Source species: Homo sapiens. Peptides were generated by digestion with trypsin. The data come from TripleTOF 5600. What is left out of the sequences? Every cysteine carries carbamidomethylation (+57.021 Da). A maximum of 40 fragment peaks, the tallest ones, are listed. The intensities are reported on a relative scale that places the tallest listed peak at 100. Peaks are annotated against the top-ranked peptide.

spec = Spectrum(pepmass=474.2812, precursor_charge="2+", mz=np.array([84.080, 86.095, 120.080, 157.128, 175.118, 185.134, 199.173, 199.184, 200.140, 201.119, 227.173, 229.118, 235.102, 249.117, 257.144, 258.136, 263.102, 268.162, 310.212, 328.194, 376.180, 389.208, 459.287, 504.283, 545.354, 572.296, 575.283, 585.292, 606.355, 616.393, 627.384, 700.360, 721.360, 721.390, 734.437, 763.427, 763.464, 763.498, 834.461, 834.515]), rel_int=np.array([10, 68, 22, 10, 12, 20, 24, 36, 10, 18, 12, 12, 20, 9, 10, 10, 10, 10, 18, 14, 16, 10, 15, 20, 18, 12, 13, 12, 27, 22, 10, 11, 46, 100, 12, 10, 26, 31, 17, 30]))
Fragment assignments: 459.287 y4, 606.355 y5 +F, 721.390 y6 +D, 834.461 y7 +I, 227.173 b2 +LI, 201.119 y2-NH3, 328.194 y3-H2O, 84.080 imm. K-NH3, 86.095 imm. L/I, 120.080 imm. F
Rank 1: LIDFLQAK - almost certain, 98%
Mods: none | Formula: C45H74N10O12 | Calculated monoisotopic mass: 946.5488 Da | Error: -1.0 ppm | Intensity explained: 37% | Bonds covered: 4 of 7 | Observed mass: 946.548 Da